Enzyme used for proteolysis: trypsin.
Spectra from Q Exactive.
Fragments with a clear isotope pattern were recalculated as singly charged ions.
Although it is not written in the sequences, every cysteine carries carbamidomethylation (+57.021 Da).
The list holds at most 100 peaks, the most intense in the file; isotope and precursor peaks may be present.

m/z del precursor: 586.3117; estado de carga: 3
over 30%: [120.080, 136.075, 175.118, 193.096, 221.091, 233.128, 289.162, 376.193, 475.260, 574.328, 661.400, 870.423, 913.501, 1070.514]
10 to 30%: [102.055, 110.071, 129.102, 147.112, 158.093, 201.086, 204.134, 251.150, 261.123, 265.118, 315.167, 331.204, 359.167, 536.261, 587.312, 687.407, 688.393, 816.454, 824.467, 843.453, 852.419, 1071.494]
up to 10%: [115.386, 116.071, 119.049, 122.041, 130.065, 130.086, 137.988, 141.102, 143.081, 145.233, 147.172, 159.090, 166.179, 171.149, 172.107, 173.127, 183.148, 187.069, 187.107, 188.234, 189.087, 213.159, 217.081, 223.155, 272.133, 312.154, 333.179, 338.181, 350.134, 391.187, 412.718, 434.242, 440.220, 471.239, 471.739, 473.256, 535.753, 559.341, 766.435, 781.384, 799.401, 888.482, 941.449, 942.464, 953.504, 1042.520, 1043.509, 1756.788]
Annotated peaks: 475.260 (y5), 574.328 (y6), 376.193 (y4), 870.423 (b8), 1070.514 (b10), 175.118 (y1), 289.162 (y3), 102.055 (Imm-E), 687.407 (y7), 852.419 (b8-H2O), 816.454 (y8), 359.167 (b3), 158.093 (y1-NH3), 799.401 (b7), 781.384 (b7-H2O), 272.133 (y3-NH3), 535.753 (b10 2+), 941.449 (b9), 471.239 (b9 2+), 391.187 (b7-H2O 2+)
Assignment: SDRPELTAAEIVVSGGR - 0.99
Molecular formula: C73H125N23O27
Calculated monoisotopic mass: 1755.9115 Da
Intensity explained: 38%